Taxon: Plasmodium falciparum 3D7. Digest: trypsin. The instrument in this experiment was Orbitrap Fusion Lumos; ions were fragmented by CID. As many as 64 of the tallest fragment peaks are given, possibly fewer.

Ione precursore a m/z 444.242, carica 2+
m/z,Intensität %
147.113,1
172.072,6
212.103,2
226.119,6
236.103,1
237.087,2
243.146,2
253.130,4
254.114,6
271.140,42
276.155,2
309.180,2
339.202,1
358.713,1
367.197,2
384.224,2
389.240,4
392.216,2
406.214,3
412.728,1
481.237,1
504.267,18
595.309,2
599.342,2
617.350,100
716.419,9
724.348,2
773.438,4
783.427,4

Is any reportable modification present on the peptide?
The answer is no.

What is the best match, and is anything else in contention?
NGVIDLEK (fairly confident)

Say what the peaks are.
- 617.35: y5
- 271.14: b3
- 504.27: y4
- 716.42: y6
- 254.11: b3-NH3
- 172.07: b2
- 389.24: y3
- 253.13: b3-H2O
- 773.44: y7
- 367.20: b4-NH3
- 309.18: y5^2+
- 384.22: b4
- 599.34: y5-H2O
- 595.31: b6-NH3
- 276.16: y2
- 243.15: a3
- 724.35: b7-NH3
- 358.71: y6^2+
- 481.24: b5-H2O
- 147.11: y1